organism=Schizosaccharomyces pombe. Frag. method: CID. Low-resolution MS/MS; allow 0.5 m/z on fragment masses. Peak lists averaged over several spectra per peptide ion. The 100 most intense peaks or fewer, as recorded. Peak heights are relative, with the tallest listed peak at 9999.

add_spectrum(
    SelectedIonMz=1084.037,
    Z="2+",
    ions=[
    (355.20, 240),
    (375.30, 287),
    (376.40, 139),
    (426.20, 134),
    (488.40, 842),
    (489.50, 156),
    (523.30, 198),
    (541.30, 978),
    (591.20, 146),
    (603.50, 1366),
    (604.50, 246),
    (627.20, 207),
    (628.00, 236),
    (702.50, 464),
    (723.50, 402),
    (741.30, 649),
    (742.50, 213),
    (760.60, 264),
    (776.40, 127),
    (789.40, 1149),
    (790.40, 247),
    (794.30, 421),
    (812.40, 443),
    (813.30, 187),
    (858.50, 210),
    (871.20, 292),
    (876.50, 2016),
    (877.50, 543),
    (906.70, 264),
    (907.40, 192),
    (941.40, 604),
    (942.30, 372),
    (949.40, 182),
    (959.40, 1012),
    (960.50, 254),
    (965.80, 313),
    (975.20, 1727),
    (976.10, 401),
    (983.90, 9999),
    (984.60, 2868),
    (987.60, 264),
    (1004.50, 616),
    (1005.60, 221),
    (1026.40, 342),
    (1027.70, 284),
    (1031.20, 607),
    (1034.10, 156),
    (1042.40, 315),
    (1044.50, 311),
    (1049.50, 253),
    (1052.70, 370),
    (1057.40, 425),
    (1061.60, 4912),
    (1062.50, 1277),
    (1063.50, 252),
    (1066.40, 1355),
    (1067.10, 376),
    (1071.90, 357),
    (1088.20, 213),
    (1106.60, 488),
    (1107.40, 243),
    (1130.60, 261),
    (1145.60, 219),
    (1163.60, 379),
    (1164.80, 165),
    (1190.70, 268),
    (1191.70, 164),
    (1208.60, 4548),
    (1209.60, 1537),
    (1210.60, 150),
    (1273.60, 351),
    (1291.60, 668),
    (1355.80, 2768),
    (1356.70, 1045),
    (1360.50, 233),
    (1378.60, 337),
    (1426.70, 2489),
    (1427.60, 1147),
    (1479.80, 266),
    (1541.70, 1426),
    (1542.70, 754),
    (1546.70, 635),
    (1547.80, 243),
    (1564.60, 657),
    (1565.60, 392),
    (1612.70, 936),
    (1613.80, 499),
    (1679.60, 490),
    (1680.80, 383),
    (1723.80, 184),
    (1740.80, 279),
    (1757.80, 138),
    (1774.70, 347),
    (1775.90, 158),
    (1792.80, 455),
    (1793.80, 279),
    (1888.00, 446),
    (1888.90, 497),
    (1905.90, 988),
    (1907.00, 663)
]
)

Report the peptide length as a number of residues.
Residue count: 20.

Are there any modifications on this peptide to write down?
Modifications to report: none.

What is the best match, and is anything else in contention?
- LSPEQADAFFGQSSVDLISR	99%

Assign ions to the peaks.
y3 at 375.30 | y4 at 488.40 | y4 isotope at 489.50 | y5 at 603.50 | y5 isotope at 604.50 | y6 at 702.50 | b7 at 741.30 | y7 at 789.40 | y7 isotope at 790.40 | b8-18 at 794.30 | b8 at 812.40 | b8 isotope at 813.30 | y8-18 at 858.50 | y8 at 876.50 | y8 isotope at 877.50 | b9-18 at 941.40 | b9 at 959.40 | b9 isotope at 960.50 | y18-18^2+ at 975.20 | y18^2+ at 983.90 | y9 at 1004.50 | y9 isotope at 1005.60 | y10-17 at 1044.50 | y10 at 1061.60 | y10 isotope at 1062.50 | b10 at 1106.60 | b10 isotope at 1107.40 | b11-18 at 1145.60 | b11 at 1163.60 | y11 at 1208.60 | y11 isotope at 1209.60 | b12-18 at 1273.60 | b12 at 1291.60 | y12 at 1355.80 | y12 isotope at 1356.70 | b13-18 at 1360.50 | b13 at 1378.60 | y13 at 1426.70 | y13 isotope at 1427.60 | y14 at 1541.70 | y14 isotope at 1542.70 | b15-18 at 1546.70 | b15 at 1564.60 | b15 isotope at 1565.60 | y15 at 1612.70 | y15 isotope at 1613.80 | b16 at 1679.60 | y16-17 at 1723.80 | y16 at 1740.80 | b17 at 1792.80 | b17 isotope at 1793.80 | b18-18 at 1888.00 | b18 at 1905.90 | b18 isotope at 1907.00

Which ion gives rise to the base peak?
You are looking at y18^2+ at m/z 983.90, which corresponds to the last 18 residues (PEQADAFFGQSSVDLISR), charge 2+.

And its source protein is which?
Probable allantoicase (SPAC1F7.09c, Q09913), residues 9 to 28.

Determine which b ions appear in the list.
b7, b8, b9, b10, b11, b12, b13, b15, b16, b17 and b18.